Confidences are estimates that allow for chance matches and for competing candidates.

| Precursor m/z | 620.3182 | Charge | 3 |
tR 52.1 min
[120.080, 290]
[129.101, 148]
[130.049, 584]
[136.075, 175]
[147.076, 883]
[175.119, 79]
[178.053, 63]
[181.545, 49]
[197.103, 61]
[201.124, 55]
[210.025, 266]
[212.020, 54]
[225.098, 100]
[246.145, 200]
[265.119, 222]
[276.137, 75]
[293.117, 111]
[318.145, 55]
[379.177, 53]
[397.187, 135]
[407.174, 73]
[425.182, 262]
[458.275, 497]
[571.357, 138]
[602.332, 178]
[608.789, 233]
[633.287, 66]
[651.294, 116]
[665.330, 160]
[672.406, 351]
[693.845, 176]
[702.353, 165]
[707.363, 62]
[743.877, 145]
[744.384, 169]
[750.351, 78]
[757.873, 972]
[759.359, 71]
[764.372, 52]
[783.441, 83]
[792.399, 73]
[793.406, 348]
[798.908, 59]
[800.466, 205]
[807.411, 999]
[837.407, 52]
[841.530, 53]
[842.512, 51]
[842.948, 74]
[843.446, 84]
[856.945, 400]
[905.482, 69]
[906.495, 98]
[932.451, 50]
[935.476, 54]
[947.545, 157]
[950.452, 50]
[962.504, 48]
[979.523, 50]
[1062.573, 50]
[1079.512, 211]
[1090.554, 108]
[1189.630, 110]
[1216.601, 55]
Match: AESHPEVSIEHLGQVVQ
Match probability: 99%
Modifications: none | Monoisotopic mass: 1857.9221 Da | Mass error: +5.7 ppm | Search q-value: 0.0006 | Measured neutral mass: 1857.933 Da | Specificity: one end was not made by the enzyme | Order not shown by the fragments: A1-H4, P5-V7, S8-I9
What each peak is:
  130.049 y1-NH3
  147.076 y1
  201.124 internal SI
  246.145 y2
  397.187 a4
  407.174 b4-H2O
  425.182 b4
  608.789 b11++
  665.330 b12++
  693.845 b13++
  750.351 b7
  757.873 b14++
  798.908 b15-NH3++
  807.411 b15++
  856.945 b16++
  932.451 b9-H2O
  950.452 b9
  1079.512 b10

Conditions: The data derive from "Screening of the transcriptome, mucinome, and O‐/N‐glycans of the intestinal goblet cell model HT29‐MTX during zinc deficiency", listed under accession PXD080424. The biological material was derived from Homo sapiens. Digestion enzyme: trypsin. Acquisition: HCD on Orbitrap Eclipse.